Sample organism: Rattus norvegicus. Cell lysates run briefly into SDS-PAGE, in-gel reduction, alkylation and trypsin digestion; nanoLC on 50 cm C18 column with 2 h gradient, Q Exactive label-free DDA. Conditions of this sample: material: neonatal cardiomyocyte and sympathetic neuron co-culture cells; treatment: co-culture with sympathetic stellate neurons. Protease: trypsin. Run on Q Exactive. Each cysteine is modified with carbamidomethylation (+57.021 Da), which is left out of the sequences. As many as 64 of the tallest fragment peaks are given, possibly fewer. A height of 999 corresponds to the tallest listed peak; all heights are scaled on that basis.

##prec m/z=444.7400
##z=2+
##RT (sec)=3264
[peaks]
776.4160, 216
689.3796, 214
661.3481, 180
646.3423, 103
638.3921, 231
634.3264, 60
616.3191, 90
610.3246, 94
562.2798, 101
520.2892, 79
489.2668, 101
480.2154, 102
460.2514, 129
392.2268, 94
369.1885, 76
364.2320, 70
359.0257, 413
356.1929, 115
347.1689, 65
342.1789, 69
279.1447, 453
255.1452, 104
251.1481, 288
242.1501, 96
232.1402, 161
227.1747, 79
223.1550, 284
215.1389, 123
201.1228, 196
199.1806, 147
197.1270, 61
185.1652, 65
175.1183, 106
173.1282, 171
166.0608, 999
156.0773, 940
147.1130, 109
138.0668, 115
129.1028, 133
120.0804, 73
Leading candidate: [+27.9949]-HLLQNVH
Confidence: 0.90
Modifications: formylation on the N-terminus
Calculated monoisotopic mass: 887.4614 Da
Backbone bonds with an ion: 6 of 6
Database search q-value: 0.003
Protein's organism: Rattus norvegicus
Order not shown by the fragments: none
Fragment assignments: a1 at 138.0668 | y1 at 156.0773 | b1 at 166.0608 | int. LL-CO at 199.1806 | int. LL at 227.1747 | int. LQ at 242.1501 | a2 at 251.1481 | y2 at 255.1452 | b2 at 279.1447 | int. QNV at 342.1789 | int. LQN at 356.1929 | a3 at 364.2320 | y3 at 369.1885 | b3 at 392.2268 | y4-NH3 at 480.2154 | b4 at 520.2892 | y5 at 610.3246 | b5-H2O at 616.3191 | b5 at 634.3264